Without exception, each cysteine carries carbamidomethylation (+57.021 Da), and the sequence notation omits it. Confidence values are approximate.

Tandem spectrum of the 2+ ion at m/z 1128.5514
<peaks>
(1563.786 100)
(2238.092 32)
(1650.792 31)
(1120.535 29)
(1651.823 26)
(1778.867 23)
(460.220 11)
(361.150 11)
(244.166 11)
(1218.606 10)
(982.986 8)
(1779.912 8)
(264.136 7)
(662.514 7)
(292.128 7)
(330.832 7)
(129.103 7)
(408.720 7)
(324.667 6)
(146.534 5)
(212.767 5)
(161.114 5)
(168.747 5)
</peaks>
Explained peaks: y2 (244.166); y10 (1218.606); y13 (1563.786); y14 (1650.792); y15 (1778.867); y17(2+) (982.986); b2 (292.128); y1-18 (129.103); b3-18 (361.150); b4-18 (460.220); a2 (264.136)
Shortlist:
- QYSVQSPTFTSFRPQEEPK, fairly high
Mods: none
Formula: C101H150N26O33
Precursor error: +1.1 ppm
Bonds covered: 6 of 18
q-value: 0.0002
Taxon: Trichoplusia ni
Neutral mass: 2255.088 Da
Order not fixed by the main ion series: Q1-Y2, S3-V4, P7-F9, T10-E17, P18-K19

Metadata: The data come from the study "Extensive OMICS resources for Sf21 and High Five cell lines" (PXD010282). The study covers Spodoptera frugiperda and Trichoplusia ni. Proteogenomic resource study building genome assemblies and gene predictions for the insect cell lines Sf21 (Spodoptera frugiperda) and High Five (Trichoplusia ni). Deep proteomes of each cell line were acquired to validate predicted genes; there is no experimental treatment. Conditions of this sample: strain: High Five; material: cells; extract: tryptic peptides, high pH reversed-phase prefractionated; method: MaxQuant Andromeda peak list, HCD FTMS. Proteolysis: trypsin. Charge deconvolution was applied to those fragments whose charge was readable.